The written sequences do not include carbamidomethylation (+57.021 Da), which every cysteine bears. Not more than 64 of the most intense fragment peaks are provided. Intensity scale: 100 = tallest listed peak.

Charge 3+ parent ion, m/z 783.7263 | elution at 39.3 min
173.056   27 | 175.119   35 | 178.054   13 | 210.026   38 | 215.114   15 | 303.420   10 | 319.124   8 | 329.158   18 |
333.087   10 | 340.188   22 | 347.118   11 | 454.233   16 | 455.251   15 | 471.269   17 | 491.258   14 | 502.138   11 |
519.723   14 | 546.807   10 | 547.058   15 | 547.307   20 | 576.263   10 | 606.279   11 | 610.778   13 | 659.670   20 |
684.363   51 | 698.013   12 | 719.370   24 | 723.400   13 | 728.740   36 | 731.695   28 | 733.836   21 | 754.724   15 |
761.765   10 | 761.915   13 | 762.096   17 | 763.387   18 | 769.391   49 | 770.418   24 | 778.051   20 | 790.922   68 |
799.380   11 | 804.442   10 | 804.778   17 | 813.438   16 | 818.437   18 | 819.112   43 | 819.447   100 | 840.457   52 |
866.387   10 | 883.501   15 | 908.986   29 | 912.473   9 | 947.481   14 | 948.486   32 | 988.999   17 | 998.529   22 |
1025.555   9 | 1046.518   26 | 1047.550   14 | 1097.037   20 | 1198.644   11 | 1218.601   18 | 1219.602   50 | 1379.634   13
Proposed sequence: (carb)-LTDCHVGNRVEILDHCVLR (0.80)
Measured neutral mass: 2348.157 Da
Marked peaks:
175.119 y1+
547.307 y4+
659.670 y16+++
684.363 y5+
698.013 y17+++
731.695 y18+++
778.051 p-NH3+++
790.922 y13++
840.457 y14++
908.986 y15++
912.473 y7+
988.999 y16++
1025.555 y8+
1046.518 y17++
1097.037 y18++

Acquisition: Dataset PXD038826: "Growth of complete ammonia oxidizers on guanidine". Source species: Candidatus Nitrospira inopinata. Cells lysed in urea/thiourea, reduced with DTT, alkylated with iodoacetamide, trypsin digested, desalted on C18 ZipTips; nanoLC-MS on Q Exactive HF, Orbitrap MS 350-1550 m/z at 120,000 resolution. Protease: trypsin. Mass spectrometer: Q Exactive HF. Fragmentation method: HCD.